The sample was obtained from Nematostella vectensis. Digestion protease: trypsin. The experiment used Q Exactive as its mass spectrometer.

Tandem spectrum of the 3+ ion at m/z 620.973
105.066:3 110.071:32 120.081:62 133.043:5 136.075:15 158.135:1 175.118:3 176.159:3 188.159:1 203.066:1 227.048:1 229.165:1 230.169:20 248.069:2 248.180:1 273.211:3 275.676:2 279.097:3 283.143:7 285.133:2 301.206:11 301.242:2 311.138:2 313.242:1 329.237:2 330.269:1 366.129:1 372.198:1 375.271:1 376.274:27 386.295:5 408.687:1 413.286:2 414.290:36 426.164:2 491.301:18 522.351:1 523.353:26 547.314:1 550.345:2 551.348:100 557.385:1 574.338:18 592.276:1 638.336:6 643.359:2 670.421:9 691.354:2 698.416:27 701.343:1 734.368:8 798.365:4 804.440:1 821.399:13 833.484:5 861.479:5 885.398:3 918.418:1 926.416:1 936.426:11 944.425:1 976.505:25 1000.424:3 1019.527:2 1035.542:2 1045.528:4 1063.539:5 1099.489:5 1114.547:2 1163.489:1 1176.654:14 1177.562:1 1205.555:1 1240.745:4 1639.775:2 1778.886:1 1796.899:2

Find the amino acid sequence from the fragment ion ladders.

Precursor m/z = 620.973, charge = 3+, neutral mass = 1859.897 Da.

y ladder (C-terminus first), start = water + proton (19.018):
y1 376.274: +357.256 = K(+229.16)
y2 491.301: +115.027 = D
y3 638.336: +147.035 = M(+15.99)
y4 798.365: +160.029 = C(+57.02)
y5 885.398: +87.033 = S
y6 1000.424: +115.026 = D
y7 1163.489: +163.065 = Y
Gap between the last y ion and the whole peptide (MH+): 697.42 = an unresolved gap

Series: b; read from: N-terminus; start: a proton (1.007):
b1 301.206: +300.199 = A with the terminal +229.16
b2 414.290: +113.084 = L/I
b3 551.348: +137.058 = H
b4 698.416: +147.068 = F
b5 861.479: +163.063 = Y
b6 976.505: +115.026 = D
b7 1063.539: +87.034 = S

Match = [+229.1629]-ALHFYDSC[+57.0215]M[+15.9949]DK[+229.1629], mass (calc.) = 1859.895 Da. The mass differences alone cannot distinguish L from I.

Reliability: 99%
Interpreted peaks:
| m/z | ion |
|---|---|
| 376.27 | y(1) |
| 491.30 | y(2) |
| 638.34 | y(3) |
| 798.37 | y(4) |
| 885.40 | y(5) |
| 1000.42 | y(6) |
| 1163.49 | y(7) |
| 301.21 | b(1) |
| 414.29 | b(2) |
| 551.35 | b(3) |
| 698.42 | b(4) |
| 861.48 | b(5) |
| 976.51 | b(6) |
| 1063.54 | b(7) |
| 574.34 | y(3)-CH4SO |
| 734.37 | y(4)-CH4SO |
| 821.40 | y(5)-CH4SO |
| 936.43 | y(6)-CH4SO |
| 1099.49 | y(7)-CH4SO |
| 1045.53 | b(7)-H2O |
| 1205.56 | b(8)-H2O |
| 273.21 | a(1) |
| 386.30 | a(2) |
| 523.35 | a(3) |
| 670.42 | a(4) |
| 833.48 | a(5) |
| 1035.54 | a(7) |
| 203.07 | internal DS |
| 248.07 | internal SC[+57.0215] |
| 279.10 | internal YD |
| 283.14 | internal FY-CO |
| 285.13 | internal HF |
| 311.14 | internal FY |
| 366.13 | internal YDS |
| 426.16 | internal FYD |
| 110.07 | H immonium |
| 120.08 | F immonium |
| 133.04 | C(cam) immonium |
| 136.08 | Y immonium |
| 230.17 | intact tag |